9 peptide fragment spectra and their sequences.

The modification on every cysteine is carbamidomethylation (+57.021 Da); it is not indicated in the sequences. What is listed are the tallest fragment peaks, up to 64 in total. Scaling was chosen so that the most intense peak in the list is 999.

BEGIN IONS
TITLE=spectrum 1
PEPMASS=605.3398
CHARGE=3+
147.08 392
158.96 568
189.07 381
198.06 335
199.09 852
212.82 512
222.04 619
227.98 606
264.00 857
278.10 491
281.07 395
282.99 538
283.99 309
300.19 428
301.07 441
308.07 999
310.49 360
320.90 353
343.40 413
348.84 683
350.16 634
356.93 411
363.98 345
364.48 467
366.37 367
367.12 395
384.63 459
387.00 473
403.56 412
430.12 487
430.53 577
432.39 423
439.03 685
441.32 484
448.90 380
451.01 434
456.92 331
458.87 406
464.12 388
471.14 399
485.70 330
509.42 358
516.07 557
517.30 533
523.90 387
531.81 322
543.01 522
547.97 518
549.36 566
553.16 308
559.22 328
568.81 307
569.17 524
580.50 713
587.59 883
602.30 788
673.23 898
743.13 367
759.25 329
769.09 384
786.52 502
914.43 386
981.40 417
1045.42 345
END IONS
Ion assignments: 147.08 -> y1, 430.12 -> y4, 602.30 -> y6, 673.23 -> y7, 786.52 -> y8, 300.19 -> b3
Top hit: GELQATLWEIATALGIK (probable, 90%)
Mods: none | Theoretical neutral mass: 1812.9985 Da | Backbone bonds with an ion: 6 of 16 | Species: Trichodesmium erythraeum | Precursor neutral mass: 1812.998 Da

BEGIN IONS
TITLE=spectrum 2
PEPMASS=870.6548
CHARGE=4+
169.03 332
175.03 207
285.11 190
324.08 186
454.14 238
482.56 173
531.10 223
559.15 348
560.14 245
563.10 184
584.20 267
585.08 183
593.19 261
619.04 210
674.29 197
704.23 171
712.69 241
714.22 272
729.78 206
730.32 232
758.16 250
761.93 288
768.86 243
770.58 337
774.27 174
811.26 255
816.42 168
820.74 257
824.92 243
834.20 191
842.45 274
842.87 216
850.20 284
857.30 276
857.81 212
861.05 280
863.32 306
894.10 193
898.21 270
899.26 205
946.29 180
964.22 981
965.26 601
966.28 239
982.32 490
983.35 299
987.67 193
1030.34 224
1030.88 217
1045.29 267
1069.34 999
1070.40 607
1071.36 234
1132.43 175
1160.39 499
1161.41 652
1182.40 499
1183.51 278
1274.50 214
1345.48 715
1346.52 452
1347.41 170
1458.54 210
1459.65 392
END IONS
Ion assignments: 175.03 -> y1, 559.15 -> y5, 674.29 -> y6, 811.26 -> y7, 982.32 -> y9, 1069.34 -> y10, 1182.40 -> y11, 1345.48 -> y12, 1458.54 -> y13, 729.78 -> y13++, 1030.34 -> y19++, 324.08 -> b2, 593.19 -> b5, 850.20 -> b7, 454.14 -> b8++, 964.22 -> b9, 482.56 -> b9++, 531.10 -> b10++, 898.21 -> b17++, 285.11 -> y2-H2O, 704.23 -> b6-H2O, 1132.43 -> a11, 1160.39 -> b11 or y21++, 965.26 -> b9 13C, 983.35 -> y9 13C, 1070.40 -> y10 13C, 1183.51 -> y11 13C, 1346.52 -> y12 13C
Top hit: HWGPDEQGGPVLFSDDGNILYISGNHDANAQR (confident, 99%)
Mods: none | Theoretical neutral mass: 3478.5927 Da | Backbone bonds with an ion: 17 of 31 | Species: Trichodesmium erythraeum | Precursor neutral mass: 3478.590 Da

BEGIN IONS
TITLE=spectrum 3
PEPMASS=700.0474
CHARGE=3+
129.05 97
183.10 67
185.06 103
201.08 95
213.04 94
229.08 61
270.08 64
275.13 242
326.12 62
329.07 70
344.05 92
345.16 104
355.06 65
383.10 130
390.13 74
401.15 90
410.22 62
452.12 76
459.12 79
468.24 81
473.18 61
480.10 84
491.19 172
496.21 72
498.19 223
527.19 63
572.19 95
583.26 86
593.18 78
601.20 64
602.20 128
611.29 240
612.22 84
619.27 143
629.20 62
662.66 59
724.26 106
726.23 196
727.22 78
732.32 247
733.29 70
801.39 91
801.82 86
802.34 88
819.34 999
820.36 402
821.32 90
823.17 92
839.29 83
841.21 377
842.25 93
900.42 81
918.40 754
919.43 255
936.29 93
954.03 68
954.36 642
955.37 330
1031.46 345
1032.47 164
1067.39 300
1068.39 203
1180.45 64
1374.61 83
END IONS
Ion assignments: 275.13 -> y2, 390.13 -> y3, 491.19 -> y4, 619.27 -> y5, 732.32 -> y6, 819.34 -> y7, 410.22 -> y7++, 918.40 -> y8, 1031.46 -> y9, 1374.61 -> y12, 801.82 -> y14++, 326.12 -> b3, 383.10 -> b4, 496.21 -> b5, 611.29 -> b6, 724.26 -> b7, 839.29 -> b8, 954.36 -> b9, 1067.39 -> b10, 1180.45 -> b11, 129.05 -> y1-H2O, 473.18 -> y4-H2O, 601.20 -> y5-H2O, 602.20 -> y5-NH3, 801.39 -> y7-H2O, 900.42 -> y8-H2O, 593.18 -> b6-H2O, 936.29 -> b9-H2O, 183.10 -> a2, 355.06 -> a4, 583.26 -> a6, 612.22 -> b6 13C, 733.29 -> y6 13C, 820.36 -> y7 13C, 919.43 -> y8 13C, 955.37 -> b9 13C, 1032.47 -> y9 13C, 1068.39 -> b10 13C
Top hit: LPDGLDIDDILVSLQTDKK (confident, 98%)
Mods: none | Theoretical neutral mass: 2097.1205 Da | Backbone bonds with an ion: 15 of 18 | Species: Trichodesmium erythraeum | Precursor neutral mass: 2097.120 Da

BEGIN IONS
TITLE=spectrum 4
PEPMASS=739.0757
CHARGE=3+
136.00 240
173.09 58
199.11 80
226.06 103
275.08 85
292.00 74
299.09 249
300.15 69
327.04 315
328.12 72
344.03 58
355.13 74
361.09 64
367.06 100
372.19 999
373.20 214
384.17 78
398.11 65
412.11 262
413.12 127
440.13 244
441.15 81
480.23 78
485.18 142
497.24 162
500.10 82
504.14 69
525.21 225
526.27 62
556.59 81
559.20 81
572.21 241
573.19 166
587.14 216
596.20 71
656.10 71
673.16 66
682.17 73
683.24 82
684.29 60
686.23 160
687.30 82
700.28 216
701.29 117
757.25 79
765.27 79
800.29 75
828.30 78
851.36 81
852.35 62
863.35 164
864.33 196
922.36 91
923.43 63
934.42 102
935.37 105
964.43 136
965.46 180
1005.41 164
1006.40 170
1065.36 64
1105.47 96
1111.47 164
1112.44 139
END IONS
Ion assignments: 275.08 -> y3, 372.19 -> y4, 485.18 -> y5, 572.21 -> y6, 700.28 -> y7, 863.35 -> y8, 934.42 -> y9, 1005.41 -> y10, 299.09 -> b3, 412.11 -> b4, 525.21 -> b5, 851.36 -> b9, 964.43 -> b10, 1111.47 -> b11, 922.36 -> b18++, 355.13 -> y4-NH3, 384.17 -> a4, 497.24 -> a5, 683.24 -> y7-NH3 or y13++, 136.00 -> immonium Y, 373.20 -> y4 13C, 526.27 -> b5 13C, 701.29 -> y7 13C, 1112.44 -> b11 13C
Top hit: IGQLLPGGDIFVAAYQSLPGAK (confident, 99%)
Mods: none | Theoretical neutral mass: 2214.2049 Da | Backbone bonds with an ion: 14 of 21 | Species: Trichodesmium erythraeum | Precursor neutral mass: 2214.205 Da

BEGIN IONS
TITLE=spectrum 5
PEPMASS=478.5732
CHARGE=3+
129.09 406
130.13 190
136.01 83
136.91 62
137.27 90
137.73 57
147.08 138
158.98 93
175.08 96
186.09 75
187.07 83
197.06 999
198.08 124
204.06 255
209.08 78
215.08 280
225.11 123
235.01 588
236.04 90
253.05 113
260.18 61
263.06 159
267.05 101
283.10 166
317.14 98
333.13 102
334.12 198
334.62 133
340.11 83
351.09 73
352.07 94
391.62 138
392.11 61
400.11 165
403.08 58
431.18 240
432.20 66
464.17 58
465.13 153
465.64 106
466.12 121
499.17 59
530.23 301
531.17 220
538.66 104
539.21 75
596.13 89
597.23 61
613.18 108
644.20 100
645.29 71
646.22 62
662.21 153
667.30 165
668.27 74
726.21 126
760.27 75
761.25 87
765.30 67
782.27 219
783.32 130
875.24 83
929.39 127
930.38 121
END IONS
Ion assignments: 147.08 -> y1, 204.06 -> y2, 317.14 -> y3, 431.18 -> y4, 530.23 -> y5, 667.30 -> y6, 334.12 -> y6++, 782.27 -> y7, 391.62 -> y7++, 929.39 -> y8, 465.13 -> y8++, 538.66 -> y9++, 596.13 -> y10++, 129.09 -> y1-H2O, 186.09 -> y2-H2O, 187.07 -> y2-NH3, 765.30 -> y7-NH3, 225.11 -> b2-H2O, 340.11 -> b3-H2O, 215.08 -> a2, 432.20 -> y4 13C, 668.27 -> y6 13C, 783.32 -> y7 13C
Top hit: EIDFFDHVNLGK (confident, 99%)
Mods: none | Theoretical neutral mass: 1432.6987 Da | Backbone bonds with an ion: 10 of 11 | Species: Trichodesmium erythraeum | Precursor neutral mass: 1432.698 Da

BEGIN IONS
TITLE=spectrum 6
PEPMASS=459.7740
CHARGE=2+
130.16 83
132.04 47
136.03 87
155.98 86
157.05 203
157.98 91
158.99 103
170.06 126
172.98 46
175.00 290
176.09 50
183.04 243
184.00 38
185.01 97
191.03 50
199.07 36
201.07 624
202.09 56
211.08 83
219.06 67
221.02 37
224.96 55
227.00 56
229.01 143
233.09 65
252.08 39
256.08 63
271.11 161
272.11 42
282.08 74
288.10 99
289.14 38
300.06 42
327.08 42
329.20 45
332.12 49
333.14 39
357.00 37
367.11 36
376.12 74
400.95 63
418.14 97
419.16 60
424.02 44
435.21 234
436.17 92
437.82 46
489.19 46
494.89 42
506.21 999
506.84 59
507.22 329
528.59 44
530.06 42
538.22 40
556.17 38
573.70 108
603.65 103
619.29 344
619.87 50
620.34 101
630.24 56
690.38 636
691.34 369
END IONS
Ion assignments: 175.00 -> y1, 288.10 -> y2, 435.21 -> y3, 506.21 -> y4, 619.29 -> y5, 690.38 -> y6, 229.01 -> b2, 300.06 -> b3, 157.05 -> y1-H2O, 271.11 -> y2-NH3, 418.14 -> y3-NH3, 489.19 -> y4-NH3, 211.08 -> b2-H2O, 282.08 -> b3-H2O, 201.07 -> a2, 436.17 -> y3 13C, 691.34 -> y6 13C
Top hit: EVAIAFLR (confident, 99%)
Mods: none | Theoretical neutral mass: 917.5335 Da | Backbone bonds with an ion: 6 of 7 | Species: Trichodesmium erythraeum | Precursor neutral mass: 917.533 Da

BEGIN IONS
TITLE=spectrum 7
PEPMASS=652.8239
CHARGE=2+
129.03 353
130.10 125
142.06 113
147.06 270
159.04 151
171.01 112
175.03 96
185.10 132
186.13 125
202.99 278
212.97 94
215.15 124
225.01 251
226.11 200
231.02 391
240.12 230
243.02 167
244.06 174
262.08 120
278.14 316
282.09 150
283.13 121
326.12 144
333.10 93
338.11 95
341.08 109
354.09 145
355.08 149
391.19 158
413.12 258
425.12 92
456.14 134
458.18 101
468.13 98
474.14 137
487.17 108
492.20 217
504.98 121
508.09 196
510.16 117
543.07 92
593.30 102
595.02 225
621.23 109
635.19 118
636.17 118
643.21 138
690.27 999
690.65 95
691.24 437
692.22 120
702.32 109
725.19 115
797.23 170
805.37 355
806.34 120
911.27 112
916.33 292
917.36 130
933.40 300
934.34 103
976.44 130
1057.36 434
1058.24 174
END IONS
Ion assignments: 147.06 -> y1, 278.14 -> y2, 391.19 -> y3, 492.20 -> y4, 593.30 -> y5, 690.27 -> y6, 805.37 -> y7, 933.40 -> y8, 142.06 -> b1, 243.02 -> b2, 129.03 -> y1-H2O, 225.01 -> b2-H2O, 354.09 -> b3-H2O, 215.15 -> a2, 806.34 -> y7 13C, 934.34 -> y8 13C
Top hit: (ac)-VTEQDPTTLMK (confident, 99%)
Mods: acetylation on the N-terminus | Theoretical neutral mass: 1303.6330 Da | Backbone bonds with an ion: 10 of 10 | Species: Trichodesmium erythraeum | Precursor neutral mass: 1303.633 Da

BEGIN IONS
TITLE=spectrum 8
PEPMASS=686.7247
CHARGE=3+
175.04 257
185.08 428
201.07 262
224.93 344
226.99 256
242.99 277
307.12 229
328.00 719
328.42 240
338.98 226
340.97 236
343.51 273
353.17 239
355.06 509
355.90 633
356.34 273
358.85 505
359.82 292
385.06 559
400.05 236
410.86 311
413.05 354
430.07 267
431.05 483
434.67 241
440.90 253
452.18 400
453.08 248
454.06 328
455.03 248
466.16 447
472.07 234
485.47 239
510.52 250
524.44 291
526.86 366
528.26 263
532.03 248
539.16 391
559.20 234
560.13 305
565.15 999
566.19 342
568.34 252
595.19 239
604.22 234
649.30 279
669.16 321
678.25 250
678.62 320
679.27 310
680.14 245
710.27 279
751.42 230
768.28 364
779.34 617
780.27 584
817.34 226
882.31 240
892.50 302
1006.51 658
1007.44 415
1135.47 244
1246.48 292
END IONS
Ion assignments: 175.04 -> y1, 466.16 -> y3, 565.15 -> y4, 678.25 -> y5, 779.34 -> y6, 892.50 -> y7, 1006.51 -> y9, 328.00 -> b3, 669.16 -> b6, 526.86 -> b10++, 185.08 -> a2, 566.19 -> y4 13C, 1007.44 -> y9 13C
Top hit: LVDIVEAALQGGLTLVQYR (confident, 99%)
Mods: none | Theoretical neutral mass: 2057.1521 Da | Backbone bonds with an ion: 9 of 18 | Species: Trichodesmium erythraeum | Precursor neutral mass: 2057.152 Da

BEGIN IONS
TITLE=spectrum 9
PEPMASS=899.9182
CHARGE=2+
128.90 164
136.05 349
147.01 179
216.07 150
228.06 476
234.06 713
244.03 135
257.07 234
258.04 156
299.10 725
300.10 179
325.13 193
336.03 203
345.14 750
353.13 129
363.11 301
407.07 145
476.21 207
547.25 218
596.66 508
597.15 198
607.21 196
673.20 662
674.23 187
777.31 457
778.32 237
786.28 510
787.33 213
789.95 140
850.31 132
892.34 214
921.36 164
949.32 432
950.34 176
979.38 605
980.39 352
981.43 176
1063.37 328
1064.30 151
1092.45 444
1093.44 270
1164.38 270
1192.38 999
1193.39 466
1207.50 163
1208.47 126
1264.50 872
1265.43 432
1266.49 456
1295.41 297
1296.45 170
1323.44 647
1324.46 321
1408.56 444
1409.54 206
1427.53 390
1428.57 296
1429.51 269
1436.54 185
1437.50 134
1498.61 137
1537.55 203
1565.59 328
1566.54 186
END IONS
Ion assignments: 147.01 -> y1, 234.06 -> y2, 363.11 -> y3, 476.21 -> y4, 607.21 -> y5, 850.31 -> y7, 258.04 -> b2, 673.20 -> b6, 786.28 -> b7, 949.32 -> b8, 1063.37 -> b9, 1192.38 -> b10, 596.66 -> b10++, 1323.44 -> b11, 1436.54 -> b12, 1565.59 -> b13, 216.07 -> y2-H2O, 921.36 -> a8, 136.05 -> immonium Y, 674.23 -> b6 13C, 787.33 -> b7 13C, 950.34 -> b8 13C, 1064.30 -> b9 13C, 1193.39 -> b10 13C, 1324.46 -> b11 13C, 1437.50 -> b12 13C, 1566.54 -> b13 13C
Top hit: TREGNDLYNEMIESK (confident, 99%)
Mods: none | Theoretical neutral mass: 1797.8203 Da | Backbone bonds with an ion: 10 of 14 | Species: Trichodesmium erythraeum | Precursor neutral mass: 1797.822 Da

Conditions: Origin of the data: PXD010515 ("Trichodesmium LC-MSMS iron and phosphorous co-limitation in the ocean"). This one is from Trichodesmium erythraeum IMS101. Sample details: strain: IMS101. Protein cleavage by trypsin. Data acquired on Orbitrap Fusion. Expect fragment mass errors of up to 0.5 m/z.